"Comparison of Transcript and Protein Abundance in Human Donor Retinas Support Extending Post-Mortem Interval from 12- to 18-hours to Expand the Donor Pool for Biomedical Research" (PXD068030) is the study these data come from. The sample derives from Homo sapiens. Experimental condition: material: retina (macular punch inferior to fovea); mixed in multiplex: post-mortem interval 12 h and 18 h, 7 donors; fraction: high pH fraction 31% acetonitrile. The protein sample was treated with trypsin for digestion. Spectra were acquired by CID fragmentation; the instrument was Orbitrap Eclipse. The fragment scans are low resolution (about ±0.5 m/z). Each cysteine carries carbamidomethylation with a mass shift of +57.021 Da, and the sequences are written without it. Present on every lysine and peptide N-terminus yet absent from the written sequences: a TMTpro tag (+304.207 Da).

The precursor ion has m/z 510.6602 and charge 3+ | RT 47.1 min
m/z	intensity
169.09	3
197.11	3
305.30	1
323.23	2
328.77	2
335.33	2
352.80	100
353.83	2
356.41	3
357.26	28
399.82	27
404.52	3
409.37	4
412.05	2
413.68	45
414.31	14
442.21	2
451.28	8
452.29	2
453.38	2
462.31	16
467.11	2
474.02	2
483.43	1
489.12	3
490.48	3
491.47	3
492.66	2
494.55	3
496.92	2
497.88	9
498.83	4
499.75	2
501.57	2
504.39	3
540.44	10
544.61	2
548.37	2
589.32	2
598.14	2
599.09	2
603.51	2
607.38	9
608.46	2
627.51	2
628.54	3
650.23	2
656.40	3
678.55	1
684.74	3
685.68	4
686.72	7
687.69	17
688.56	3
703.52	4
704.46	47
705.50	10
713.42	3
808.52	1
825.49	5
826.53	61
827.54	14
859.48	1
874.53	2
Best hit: HTLGLPVGK
ID confidence: near certain, 99%
Other possibilities: none
Elemental formula: C58[13C]14H122N14[15N]4O17 | Theoretical neutral mass: 1528.9586 Da | Explained intensity: 69% | Backbone bonds with an ion: 7 of 8 | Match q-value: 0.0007 | Protein match: NADH-cytochrome b5 reductase 1 (CYB5R1, Q9UHQ9) | Organism: Homo sapiens | Specificity: one end was not made by the enzyme | Residues whose order the peaks leave open: V7-G8
Identified fragments: y1 = 451.28, y3 = 607.38, y4 = 704.46, y4^2 = 352.80, y5^2 = 409.37, y7^2 = 494.55, b1 = 442.21, b3 = 656.40, b4 = 713.42, b4^2 = 357.26, b5 = 826.53, b5^2 = 413.68, b6^2 = 462.31, b8^2 = 540.44, a3 = 628.54, y1+i = 452.29, y3+i = 608.46, y4+i = 705.50, b5+i = 827.54